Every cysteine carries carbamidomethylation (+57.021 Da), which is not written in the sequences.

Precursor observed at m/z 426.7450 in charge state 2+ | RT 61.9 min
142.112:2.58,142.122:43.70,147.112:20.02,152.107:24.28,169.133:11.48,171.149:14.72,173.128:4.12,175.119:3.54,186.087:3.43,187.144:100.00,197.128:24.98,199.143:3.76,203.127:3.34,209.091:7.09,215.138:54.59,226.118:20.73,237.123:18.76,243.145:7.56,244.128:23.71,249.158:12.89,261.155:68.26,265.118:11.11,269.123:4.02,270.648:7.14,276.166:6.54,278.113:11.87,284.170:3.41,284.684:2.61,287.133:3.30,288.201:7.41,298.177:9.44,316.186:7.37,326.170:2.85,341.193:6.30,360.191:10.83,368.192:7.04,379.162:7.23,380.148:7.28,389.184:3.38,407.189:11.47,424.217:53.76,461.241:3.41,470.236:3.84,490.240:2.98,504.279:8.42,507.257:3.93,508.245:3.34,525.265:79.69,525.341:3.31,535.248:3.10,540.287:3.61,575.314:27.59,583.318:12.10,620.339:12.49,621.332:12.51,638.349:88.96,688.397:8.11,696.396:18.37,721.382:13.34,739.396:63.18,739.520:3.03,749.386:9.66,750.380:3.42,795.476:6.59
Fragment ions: a2 at 187.144 | y5 at 638.349 | y4 at 525.265 | y2 at 261.155 | y6 at 739.396 | b2 at 215.138 | y3 at 424.217 | b2-H2O at 197.128 | y2-NH3 at 244.128 | y1 at 147.112 | TY-CO internal at 237.123 | y6-H2O at 721.382 | y5-H2O at 620.339 | YN internal at 278.113 | y3-NH3 at 407.189 | TY internal at 265.118 | TLT-H2O internal at 298.177 | y2-H2O at 243.145 | TLT internal at 316.186 | TYN internal at 379.162 | y4-H2O at 507.257
Leading candidate: LTLTYNK, probability 0.99
Modified residues: none
Molecular formula: C39H65N9O12
Precursor mass error: +0.2 ppm
Protein match: ATP synthase gamma chain (atpG, Q6MGM6)
Precursor neutral mass: 851.475 Da

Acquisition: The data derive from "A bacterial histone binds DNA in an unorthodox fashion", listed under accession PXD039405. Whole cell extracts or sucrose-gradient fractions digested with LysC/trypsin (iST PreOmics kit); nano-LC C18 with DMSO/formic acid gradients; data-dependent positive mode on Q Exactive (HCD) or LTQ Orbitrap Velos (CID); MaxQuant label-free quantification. Recorded for this sample: organism: Bdellovibrio bacteriovorus; material: cells; extract: whole cell extract; method: Q Exactive, HCD, 120 min gradient. Proteins were proteolysed with trypsin. Precursors were fragmented using HCD.